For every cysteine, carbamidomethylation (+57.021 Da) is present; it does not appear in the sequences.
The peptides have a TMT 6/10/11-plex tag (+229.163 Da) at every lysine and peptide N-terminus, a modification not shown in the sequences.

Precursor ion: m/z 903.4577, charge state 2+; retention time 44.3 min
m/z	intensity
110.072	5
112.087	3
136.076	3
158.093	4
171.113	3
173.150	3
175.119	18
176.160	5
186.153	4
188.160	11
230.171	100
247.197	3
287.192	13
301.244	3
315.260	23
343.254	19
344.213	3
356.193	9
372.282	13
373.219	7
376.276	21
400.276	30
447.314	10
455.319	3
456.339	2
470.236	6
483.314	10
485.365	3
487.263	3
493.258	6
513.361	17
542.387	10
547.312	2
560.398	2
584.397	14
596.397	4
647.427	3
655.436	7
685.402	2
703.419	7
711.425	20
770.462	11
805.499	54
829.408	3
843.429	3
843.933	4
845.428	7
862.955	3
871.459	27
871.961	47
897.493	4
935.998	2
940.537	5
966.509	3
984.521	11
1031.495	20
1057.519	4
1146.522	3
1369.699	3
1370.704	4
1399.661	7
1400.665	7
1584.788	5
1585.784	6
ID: IGM(ox)IDGECVVNPTR
Assignment confidence: 99%
Alternatives: n/a
PTMs: oxidation on M3; Formula: C72[13C]4H129N20[15N]O25S2; Calculated monoisotopic mass: 1804.9014 Da; Mass error: -0.3 ppm; Intensity explained: 60%; Backbone bonds with an ion: 10 of 13; Protein match: Polyribonucleotide nucleotidyltransferase 1, mitochondrial (Pnpt1, Q8K1R3); Protein positions: 193-206; Organism: Mus musculus; Observed mass: 1804.901 Da; Order not fixed by the main ion series: G6-E7, P12-T13
Labelled peaks:
  230.171 intact tag
  871.961 p-CH4SO++ M+1
  400.276 b2
  871.459 p-CH4SO++
  315.260 a1
  711.425 b5-CH4SO
  1031.495 y9
  343.254 b1
  175.119 y1
  372.282 a2
  483.314 b3-CH4SO
  356.193 y3-NH3
  1400.665 y13-CH4SO M+1
  373.219 y3
  1399.661 y13-CH4SO
  845.428 y7
  470.236 y4-NH3
  158.093 y1-NH3
  596.397 b4-CH4SO
  1057.519 b8-CH4SO
  897.493 b7-CH4SO
  1370.704 b11-CH4SO M+1
  487.263 y4
  1369.699 b11-CH4SO
  112.087 R-NH3 immonium
  1146.522 y10
  685.402 y6
  547.312 b3

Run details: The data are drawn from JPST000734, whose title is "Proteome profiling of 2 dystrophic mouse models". This one is from Mus musculus. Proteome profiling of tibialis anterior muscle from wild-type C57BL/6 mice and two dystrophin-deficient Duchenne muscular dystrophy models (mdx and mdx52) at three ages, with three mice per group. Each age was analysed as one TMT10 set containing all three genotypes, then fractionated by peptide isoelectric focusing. Sample conditions: strain: C57BL/6 background; material: tibialis anterior muscle; health: mixed: healthy and Duchenne muscular dystrophy models; time: 16 weeks of age; multiplexed genotypes: wild type, mdx, mdx52 (3 mice each); fraction: IEF fraction 38. Enzyme used for proteolysis: trypsin. Measured on Q Exactive (HCD).